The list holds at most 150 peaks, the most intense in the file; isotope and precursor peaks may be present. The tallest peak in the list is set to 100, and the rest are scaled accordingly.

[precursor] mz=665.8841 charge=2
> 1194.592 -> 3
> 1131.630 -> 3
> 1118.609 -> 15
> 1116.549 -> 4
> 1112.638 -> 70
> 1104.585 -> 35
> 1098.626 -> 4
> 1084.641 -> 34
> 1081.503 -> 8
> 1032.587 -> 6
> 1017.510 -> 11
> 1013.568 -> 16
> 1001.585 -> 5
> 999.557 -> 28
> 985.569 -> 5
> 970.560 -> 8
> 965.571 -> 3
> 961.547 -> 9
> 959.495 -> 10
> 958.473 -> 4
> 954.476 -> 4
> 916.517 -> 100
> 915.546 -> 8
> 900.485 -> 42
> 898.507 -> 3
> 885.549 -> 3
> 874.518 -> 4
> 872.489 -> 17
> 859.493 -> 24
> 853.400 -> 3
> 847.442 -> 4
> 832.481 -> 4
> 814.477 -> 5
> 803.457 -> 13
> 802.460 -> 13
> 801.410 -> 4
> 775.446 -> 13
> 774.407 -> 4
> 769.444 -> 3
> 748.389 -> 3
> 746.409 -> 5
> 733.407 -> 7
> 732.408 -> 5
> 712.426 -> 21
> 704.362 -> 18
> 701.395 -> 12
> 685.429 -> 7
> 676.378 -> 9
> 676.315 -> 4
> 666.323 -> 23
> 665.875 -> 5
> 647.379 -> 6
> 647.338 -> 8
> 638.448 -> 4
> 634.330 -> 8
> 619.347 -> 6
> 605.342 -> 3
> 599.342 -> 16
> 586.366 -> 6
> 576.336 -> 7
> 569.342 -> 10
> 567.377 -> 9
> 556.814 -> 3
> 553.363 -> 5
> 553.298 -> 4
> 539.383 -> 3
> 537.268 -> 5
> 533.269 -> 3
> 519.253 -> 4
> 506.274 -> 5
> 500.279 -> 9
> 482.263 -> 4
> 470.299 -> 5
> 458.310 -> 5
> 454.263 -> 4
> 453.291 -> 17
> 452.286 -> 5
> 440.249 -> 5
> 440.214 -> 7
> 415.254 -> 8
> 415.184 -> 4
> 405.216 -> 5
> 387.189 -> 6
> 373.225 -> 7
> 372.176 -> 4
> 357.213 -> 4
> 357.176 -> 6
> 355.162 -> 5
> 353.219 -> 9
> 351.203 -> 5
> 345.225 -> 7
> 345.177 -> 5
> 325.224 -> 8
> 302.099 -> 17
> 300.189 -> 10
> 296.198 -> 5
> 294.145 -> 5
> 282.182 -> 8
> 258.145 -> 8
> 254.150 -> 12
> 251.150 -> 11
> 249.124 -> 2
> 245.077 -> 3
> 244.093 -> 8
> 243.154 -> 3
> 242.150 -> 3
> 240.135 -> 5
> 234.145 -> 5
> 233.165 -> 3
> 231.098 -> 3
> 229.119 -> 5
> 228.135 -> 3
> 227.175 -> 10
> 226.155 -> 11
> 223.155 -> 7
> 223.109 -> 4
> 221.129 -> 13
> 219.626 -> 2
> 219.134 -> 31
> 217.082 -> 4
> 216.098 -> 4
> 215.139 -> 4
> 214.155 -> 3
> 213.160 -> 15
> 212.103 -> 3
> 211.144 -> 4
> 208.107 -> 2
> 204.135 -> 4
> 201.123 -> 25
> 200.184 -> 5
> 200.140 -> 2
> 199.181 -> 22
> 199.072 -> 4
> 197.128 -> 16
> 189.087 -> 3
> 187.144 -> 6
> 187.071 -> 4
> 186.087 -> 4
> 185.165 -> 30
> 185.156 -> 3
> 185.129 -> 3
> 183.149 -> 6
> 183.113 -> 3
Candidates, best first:
1) IVKEEIFGPVVT (near certain, 99%)
Modifications: none
Calculated mass: 1329.7544 Da
Cleavage: one end was not made by the enzyme
Residues whose order the peaks leave open: I1-V2, K3-E4, V11-T12
Annotation: 916.517 b8; 1112.638 b10; 1084.641 a10; 219.134 y2; 185.165 a2; 201.123 y2-H2O; 859.493 b7; 712.426 b6; 599.342 b5; 1013.568 b9; 1118.609 y10; 213.160 b2; 254.150 int(GPV); 300.189 y3-H2O; 353.219 int(GPVV); 415.254 y4; 619.347 y6; 387.189 int(KEE); 985.569 a9; 470.299 b4; 296.198 int(PVV); 452.286 b4-H2O; 372.176 int(EEI); 454.263 y5-H2O; 357.213 int(VKE); 898.507 b8-H2O

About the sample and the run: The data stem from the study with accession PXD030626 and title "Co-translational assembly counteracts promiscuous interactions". Biological source: Saccharomyces cerevisiae. Sample conditions: material: affinity pull-down eluate. Protease used: trypsin. These spectra were measured on Orbitrap Fusion Lumos. The peak lists were processed by MaxQuant, which moves fragments of known charge to their 1+ m/z.